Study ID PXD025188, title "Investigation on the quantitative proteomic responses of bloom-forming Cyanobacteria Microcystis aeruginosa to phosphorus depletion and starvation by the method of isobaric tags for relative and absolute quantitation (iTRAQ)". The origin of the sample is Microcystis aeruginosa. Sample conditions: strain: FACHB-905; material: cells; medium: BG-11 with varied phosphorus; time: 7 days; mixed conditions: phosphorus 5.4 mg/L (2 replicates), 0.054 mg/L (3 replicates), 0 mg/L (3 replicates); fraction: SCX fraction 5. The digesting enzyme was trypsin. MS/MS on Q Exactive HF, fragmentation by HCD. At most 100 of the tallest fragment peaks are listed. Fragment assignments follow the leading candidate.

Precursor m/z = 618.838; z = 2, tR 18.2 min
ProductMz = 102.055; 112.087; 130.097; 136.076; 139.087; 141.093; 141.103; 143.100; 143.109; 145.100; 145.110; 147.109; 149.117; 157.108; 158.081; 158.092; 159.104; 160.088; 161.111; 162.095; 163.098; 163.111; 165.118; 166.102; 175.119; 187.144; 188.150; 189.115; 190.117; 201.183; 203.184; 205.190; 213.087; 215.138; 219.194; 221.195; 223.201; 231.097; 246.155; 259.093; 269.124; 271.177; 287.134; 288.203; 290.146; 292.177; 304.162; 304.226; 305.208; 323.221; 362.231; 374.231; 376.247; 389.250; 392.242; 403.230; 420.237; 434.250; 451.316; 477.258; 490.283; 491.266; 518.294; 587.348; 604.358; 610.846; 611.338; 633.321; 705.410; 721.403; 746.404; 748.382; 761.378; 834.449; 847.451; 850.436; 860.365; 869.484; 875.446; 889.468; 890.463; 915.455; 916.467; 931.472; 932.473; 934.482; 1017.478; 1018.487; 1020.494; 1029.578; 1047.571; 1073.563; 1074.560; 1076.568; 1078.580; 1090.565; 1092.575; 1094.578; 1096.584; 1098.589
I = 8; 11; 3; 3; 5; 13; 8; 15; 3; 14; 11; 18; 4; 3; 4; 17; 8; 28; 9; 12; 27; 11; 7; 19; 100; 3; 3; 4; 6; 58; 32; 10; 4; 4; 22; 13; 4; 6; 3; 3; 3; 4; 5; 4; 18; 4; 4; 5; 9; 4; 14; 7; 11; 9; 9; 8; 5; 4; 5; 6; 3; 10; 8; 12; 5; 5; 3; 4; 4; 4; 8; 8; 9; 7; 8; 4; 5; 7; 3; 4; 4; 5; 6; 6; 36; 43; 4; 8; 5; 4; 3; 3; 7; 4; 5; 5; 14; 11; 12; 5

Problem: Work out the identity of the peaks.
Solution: 175.119: y1 +R, 304.162: y2 +E, 403.230: y3 +V, 633.321: y5 +TE, 746.404: y6 +I, 875.446: y7 +E, 362.231: b1 +(itraq8)-G, 604.358: b3 +EI, 705.410: b4 +T, 834.449: b5 +E, 157.108: y1-H2O, 158.092: y1-NH3, 287.134: y2-NH3, 102.055: E immonium, 112.087: R-NH3 immonium

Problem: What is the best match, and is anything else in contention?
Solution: (itraq8)-GEITEVER
Confidence: near certain, 99%

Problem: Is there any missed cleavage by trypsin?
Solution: No missed sites.